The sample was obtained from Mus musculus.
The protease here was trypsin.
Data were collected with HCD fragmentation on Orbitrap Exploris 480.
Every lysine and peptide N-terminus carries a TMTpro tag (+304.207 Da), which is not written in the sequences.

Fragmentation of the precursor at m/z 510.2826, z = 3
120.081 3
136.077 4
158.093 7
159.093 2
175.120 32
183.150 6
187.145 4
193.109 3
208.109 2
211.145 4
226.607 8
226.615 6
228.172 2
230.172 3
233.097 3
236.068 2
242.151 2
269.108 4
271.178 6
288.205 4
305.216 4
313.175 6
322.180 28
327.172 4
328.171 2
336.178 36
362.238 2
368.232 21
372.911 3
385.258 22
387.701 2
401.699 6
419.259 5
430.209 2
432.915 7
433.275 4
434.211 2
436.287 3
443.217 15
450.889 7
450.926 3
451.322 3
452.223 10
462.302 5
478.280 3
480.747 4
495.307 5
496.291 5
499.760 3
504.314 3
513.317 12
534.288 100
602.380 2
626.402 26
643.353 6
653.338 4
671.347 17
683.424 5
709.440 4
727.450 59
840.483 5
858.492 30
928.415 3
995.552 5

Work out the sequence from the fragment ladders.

A precursor at m/z 510.2826 with charge 3+ means a neutral mass of 1527.826 Da.

y fragments, read from the C-terminus, starting with one water and one proton (19.018):
y1 175.120: +156.102 = R
y2 288.205: +113.085 = L/I
y3 385.258: +97.053 = P
y4 513.317: +128.059 = Q
y5 626.402: +113.085 = L/I
y6 727.450: +101.048 = T
y7 858.492: +131.042 = M
y8 995.552: +137.060 = H
Step from the final y ion to the whole peptide (MH+): 533.28 = possibly D + N, after taking off the terminal +304.21

Stepping through the b ions from the N-terminus, beginning from a proton (1.007):
b1 362.238: +361.231 = G with the terminal +304.21
b2 419.259: +57.021 = G
b3 534.288: +115.029 = D
b4 671.347: +137.059 = H

Answer: the peptide is GGDHMTLQPLR, with calculated mass 1527.815 Da. Note that the steps do not separate L from I.

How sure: near certain
Assignments:
y1-NH3	158.093
y1	175.120
int. PL-CO	183.150
int. PL	211.145
int. MT	233.097
int. LQ	242.151
int. HM	269.108
y2-NH3	271.178
y2	288.205
intact tag	305.216
b4-H2O 2+	327.172
b4 2+	336.178
b1	362.238
y3-NH3	368.232
y3	385.258
b5 2+	401.699
b2	419.259
b6-H2O 2+	443.217
b6 2+	452.223
y4-H2O	495.307
y4-NH3	496.291
b7-H2O 2+	499.760
y4	513.317
b3	534.288
y5	626.402
a4	643.353
b4-H2O	653.338
b4	671.347
y6-H2O	709.440
y6	727.450
y7-H2O	840.483
y7	858.492
y8	995.552